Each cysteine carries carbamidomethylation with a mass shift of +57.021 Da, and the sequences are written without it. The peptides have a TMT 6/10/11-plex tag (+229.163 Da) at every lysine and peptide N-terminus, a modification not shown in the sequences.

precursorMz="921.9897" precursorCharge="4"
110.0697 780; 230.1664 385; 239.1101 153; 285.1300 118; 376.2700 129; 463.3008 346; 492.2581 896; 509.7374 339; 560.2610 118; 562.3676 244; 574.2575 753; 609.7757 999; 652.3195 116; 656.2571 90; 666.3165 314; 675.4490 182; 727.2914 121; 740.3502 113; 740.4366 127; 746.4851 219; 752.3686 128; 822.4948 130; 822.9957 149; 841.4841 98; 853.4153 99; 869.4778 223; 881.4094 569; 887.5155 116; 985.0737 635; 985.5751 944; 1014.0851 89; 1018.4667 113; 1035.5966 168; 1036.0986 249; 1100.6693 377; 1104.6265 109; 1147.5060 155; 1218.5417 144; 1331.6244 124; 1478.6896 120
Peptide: FDPYEHEALFHTPVEGKEPGTVALVSK
ID confidence: 0.99
PTMs: only the fixed ones | Elemental formula: C162[13C]12H265N36[15N]3O48 | Monoisotopic mass: 3683.9808 Da | Error: -13.9 ppm | Intensity explained: 93% | Precursor neutral mass: 3683.930 Da | Order not fixed by the main ion series: F1-D2, P3-Y4, P13-E15, G16-E18, P19-V22
Ions assigned:
| m/z | ion |
|---|---|
| 609.7757 | b8++ |
| 985.5751 | y15++ isotope |
| 492.2581 | b2 |
| 110.0697 | imm(H) |
| 574.2575 | b7++ |
| 985.0737 | y15++ |
| 881.4094 | b5 |
| 230.1664 | cleaved tag |
| 1100.6693 | y9 |
| 463.3008 | y2 |
| 509.7374 | b6++ |
| 666.3165 | b9++ |
| 1036.0986 | y16++ isotope |
| 562.3676 | y3 |
| 869.4778 | internal-PVEGKE |
| 746.4851 | y5 |
| 675.4490 | y4 |
| 1035.5966 | y16++ |
| 1147.5060 | b7 |
| 239.1101 | internal-HT |
| 822.9957 | y12++ isotope |
| 1218.5417 | b8 |
| 822.4948 | y12++ |
| 376.2700 | y1 |
| 752.3686 | b4 |
| 740.4366 | internal-PVEGK |
| 1331.6244 | b9 |
| 727.2914 | internal-PYEHEA |
| 1478.6896 | b10 |
| 285.1300 | internal-FH |
| 1018.4667 | b6 |
| 853.4153 | a5 |
| 656.2571 | internal-PYEHE |

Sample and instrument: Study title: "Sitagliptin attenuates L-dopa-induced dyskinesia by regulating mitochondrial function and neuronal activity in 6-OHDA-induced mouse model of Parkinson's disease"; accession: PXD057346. The sample derives from Mus musculus. Protease: trypsin. The instrument in this experiment was Orbitrap Exploris 240; ions were fragmented by HCD.